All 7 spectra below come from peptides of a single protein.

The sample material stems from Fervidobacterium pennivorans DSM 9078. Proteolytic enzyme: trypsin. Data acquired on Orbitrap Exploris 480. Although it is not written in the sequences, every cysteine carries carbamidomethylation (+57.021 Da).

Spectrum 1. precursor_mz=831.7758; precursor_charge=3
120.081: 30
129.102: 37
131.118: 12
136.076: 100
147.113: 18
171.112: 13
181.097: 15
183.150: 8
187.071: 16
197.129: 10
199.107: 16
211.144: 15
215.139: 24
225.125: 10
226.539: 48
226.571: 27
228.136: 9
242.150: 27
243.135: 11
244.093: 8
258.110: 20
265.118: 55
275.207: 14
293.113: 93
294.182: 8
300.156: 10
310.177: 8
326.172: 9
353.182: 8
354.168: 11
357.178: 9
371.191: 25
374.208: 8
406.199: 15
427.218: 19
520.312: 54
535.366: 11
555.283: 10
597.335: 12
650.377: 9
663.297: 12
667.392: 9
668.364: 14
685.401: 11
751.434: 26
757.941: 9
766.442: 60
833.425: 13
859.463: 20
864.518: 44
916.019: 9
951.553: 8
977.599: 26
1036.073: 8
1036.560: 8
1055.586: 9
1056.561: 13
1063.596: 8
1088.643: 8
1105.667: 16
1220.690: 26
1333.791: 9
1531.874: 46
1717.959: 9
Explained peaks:
mz,ion
120.081,immonium F
129.102,y1-H2O
136.076,immonium Y
147.113,y1
171.112,internal IG
181.097,internal PT-H2O
187.071,internal GE
197.129,internal TL-H2O
199.107,internal PT
215.139,internal TL
225.125,internal EL-H2O
242.150,internal LQ
243.135,internal EL
244.093,internal DQ
258.110,internal QE
265.118,a2
275.207,y2
293.113,b2
300.156,internal EIG
353.182,internal ELQ-H2O
357.178,internal LDQ
371.191,internal ELQ
406.199,b3
427.218,internal PTLD
535.366,y4
650.377,y5
663.297,b5
667.392,y11^2
668.364,internal PTLDQI
751.434,y6
757.941,y13-NH3^2
766.442,y13^2
859.463,y15^2
864.518,y7
916.019,y16^2
977.599,y8
1088.643,y9-NH3
1105.667,y9
1220.690,y10
1333.791,y11
1531.874,y13
1717.959,y15
Top candidate: YELQEIGEPTLDQILTDFLKK (almost certain, 99%)

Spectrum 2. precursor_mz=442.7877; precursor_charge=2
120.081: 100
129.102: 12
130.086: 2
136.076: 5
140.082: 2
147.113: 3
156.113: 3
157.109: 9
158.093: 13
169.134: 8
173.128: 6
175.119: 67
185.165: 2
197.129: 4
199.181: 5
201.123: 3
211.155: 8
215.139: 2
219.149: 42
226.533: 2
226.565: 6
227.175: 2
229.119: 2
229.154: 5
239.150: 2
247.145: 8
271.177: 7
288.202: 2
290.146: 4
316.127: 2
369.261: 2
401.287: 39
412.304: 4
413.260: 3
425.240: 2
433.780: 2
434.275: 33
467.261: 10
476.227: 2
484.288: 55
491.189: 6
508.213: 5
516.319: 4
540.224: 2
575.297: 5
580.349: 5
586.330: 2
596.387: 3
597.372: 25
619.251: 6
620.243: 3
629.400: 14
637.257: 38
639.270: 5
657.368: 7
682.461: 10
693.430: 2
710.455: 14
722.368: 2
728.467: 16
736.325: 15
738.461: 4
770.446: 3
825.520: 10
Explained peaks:
mz,ion
157.109,y1-H2O
158.093,y1-NH3
175.119,y1
199.181,internal IL-CO
201.123,internal LD-CO
227.175,internal IL
229.119,internal LD
239.150,b2-NH3
271.177,y2-NH3
288.202,y2
369.261,b3
401.287,y3
433.780,p-H2O^2
434.275,p-NH3^2
467.261,b4-NH3
484.288,b4
516.319,y4
580.349,b5-NH3
597.372,b5
629.400,y5
682.461,a6
693.430,b6-NH3
710.455,b6
728.467,y6
Top candidate: RVLDILR (almost certain, 99%)

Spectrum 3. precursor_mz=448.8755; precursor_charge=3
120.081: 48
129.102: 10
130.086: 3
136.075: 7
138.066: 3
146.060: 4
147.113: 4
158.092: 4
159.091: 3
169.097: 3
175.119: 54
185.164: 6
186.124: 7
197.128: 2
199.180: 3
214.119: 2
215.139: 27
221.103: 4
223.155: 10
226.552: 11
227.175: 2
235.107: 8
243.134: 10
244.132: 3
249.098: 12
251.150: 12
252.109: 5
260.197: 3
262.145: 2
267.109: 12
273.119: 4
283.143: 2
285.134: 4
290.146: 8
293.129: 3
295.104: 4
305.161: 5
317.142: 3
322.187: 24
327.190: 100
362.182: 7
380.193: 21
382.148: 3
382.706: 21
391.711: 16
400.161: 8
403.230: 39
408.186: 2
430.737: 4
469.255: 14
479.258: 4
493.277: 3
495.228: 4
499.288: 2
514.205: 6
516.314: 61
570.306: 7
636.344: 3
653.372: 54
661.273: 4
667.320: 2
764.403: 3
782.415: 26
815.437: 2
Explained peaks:
mz,ion
120.081,immonium F
158.092,y1-NH3
175.119,y1
235.107,a2
305.161,y2-NH3
322.187,y2
382.148,b3-H2O
400.161,b3
469.255,y3
514.205,b4
570.306,y4
661.273,b5
667.320,y5-NH3
Top candidate: DFHNFNTFFR (almost certain, 99%)
Likely co-fragmented peptide: LHEIVER, charge 2, m/z 448.25; its peaks: b2 251.150, b3 380.193, y3 403.230, b4 493.277, y4 516.314, y6 782.415

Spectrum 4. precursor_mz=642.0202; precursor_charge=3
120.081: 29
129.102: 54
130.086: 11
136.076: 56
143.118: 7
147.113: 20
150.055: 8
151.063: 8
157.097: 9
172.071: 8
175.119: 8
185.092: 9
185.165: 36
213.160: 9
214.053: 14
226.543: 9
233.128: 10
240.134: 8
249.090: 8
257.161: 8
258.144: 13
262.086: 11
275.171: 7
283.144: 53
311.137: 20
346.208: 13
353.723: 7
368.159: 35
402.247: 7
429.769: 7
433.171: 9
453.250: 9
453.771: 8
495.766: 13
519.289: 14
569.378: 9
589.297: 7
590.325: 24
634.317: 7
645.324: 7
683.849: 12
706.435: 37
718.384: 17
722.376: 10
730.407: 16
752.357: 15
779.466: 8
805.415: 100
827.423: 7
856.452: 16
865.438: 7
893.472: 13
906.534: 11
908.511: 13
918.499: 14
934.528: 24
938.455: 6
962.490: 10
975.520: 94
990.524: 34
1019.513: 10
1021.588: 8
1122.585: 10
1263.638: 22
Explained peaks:
mz,ion
129.102,y1-H2O
130.086,y1-NH3
136.076,immonium Y
147.113,y1
185.165,a2
213.160,b2
257.161,y2-H2O
258.144,y2-NH3
275.171,y2
346.208,y3
353.723,b6^2
402.247,b7^2
433.171,internal PYGD
495.766,y9^2
569.378,b5
645.324,internal PYGDLV
683.849,b12^2
706.435,b6
730.407,y7
856.452,y15^2
893.472,y8
906.534,a8
934.528,b8
990.524,y9
Top candidate: VISIRHPMPYGDLVAQK (almost certain, 99%)

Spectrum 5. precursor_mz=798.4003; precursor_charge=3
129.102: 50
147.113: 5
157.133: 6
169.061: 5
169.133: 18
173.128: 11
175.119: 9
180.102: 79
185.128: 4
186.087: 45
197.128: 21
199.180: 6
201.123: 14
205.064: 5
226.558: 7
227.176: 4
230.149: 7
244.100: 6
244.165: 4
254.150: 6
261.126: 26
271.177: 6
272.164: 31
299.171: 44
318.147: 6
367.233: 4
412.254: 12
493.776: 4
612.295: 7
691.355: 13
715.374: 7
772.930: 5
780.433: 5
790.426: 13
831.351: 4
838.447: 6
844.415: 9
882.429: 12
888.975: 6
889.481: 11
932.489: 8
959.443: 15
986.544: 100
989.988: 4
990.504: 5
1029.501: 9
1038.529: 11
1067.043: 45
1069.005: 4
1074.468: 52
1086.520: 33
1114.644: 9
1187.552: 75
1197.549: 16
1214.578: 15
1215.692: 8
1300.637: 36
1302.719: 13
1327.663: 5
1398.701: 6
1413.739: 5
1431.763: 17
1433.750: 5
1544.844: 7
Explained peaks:
mz,ion
175.119,y1
197.128,b2-CH4SO
254.150,b3-CH4SO
261.126,b2
318.147,b3
493.776,y9^2
691.355,y6
772.930,y14^2
790.426,y7
838.447,y15^2
888.975,y16^2
889.481,y8
932.489,y17^2
986.544,y9
989.988,y18^2
1038.529,y19^2
1067.043,y20^2
1114.644,y10
1215.692,y11
1302.719,y12
1413.739,y13-H2O
1431.763,y13
1544.844,y14
Top candidate: LM[Oxidation]GPDSTMIESTKPVVSVCAVR (almost certain, 99%)

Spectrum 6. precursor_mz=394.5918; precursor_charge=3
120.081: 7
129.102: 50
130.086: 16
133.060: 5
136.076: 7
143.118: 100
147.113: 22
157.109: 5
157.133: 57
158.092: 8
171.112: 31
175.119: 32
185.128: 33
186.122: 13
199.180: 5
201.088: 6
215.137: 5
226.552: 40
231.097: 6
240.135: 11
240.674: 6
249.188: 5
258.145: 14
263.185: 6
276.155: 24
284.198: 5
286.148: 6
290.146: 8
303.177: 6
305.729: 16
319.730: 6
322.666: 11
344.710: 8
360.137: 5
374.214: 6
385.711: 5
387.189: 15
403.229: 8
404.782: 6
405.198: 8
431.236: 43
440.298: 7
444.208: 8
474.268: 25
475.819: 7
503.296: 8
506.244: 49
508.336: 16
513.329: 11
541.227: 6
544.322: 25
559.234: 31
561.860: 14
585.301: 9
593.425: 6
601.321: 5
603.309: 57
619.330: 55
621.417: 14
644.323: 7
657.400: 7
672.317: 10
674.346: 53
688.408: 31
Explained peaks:
mz,ion
157.109,b2^2
158.092,y1-NH3
175.119,y1
263.185,b4^2
286.148,y3-NH3
303.177,y3
319.730,b5^2
374.214,y4
404.782,b7^2
431.236,y5
440.298,b8^2
475.819,b9^2
508.336,b4-NH3
513.329,y10^2
544.322,y6
621.417,b5-NH3
657.400,y7
Top candidate: RRVIILGAAGR (almost certain, 99%)

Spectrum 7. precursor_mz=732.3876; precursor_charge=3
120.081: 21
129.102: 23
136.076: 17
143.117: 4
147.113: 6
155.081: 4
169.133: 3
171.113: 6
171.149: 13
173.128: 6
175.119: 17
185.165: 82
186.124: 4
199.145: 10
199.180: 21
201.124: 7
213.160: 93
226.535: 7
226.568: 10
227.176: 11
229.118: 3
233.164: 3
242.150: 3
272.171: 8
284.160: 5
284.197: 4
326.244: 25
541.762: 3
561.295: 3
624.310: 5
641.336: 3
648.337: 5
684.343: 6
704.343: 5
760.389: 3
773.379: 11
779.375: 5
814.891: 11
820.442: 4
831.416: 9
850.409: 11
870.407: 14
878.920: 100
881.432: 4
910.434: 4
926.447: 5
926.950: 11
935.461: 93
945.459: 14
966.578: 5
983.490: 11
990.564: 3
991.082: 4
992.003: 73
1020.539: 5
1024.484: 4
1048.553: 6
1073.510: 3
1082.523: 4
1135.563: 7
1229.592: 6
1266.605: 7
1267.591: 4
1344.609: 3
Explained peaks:
mz,ion
120.081,immonium F
143.117,internal LG-CO
171.113,internal LG
175.119,y1
185.165,a2
199.180,internal II-CO
213.160,b2
227.176,internal II
242.150,internal LGA
284.197,internal ILG
326.244,b3
541.762,y8^2
684.343,y5
779.375,y12^2
814.891,y13^2
831.416,y6
850.409,y14^2
870.407,y15-NH3^2
878.920,y15^2
926.447,y16-H2O^2
926.950,y16-NH3^2
935.461,y16^2
945.459,y7
966.578,b10
983.490,y17-NH3^2
992.003,y17^2
1048.553,y18^2
1082.523,y8
1229.592,y9
1344.609,y10
Top candidate: VIILGAAGRDFHNFNTFFR (almost certain, 99%)

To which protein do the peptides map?
GTPase (Ferpe_0985, H9UC52).

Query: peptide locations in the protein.
RRVIILGAAGR (6-16), VIILGAAGRDFHNFNTFFR (8-26), DFHNFNTFFR (17-26), LMGPDSTMIESTKPVVSVCAVR (110-131), RVLDILR (142-148), VISIRHPMPYGDLVAQK (154-170), YELQEIGEPTLDQILTDFLKK (422-442).

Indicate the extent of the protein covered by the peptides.
The peptides include 88 of the 447 residues of the protein (20%).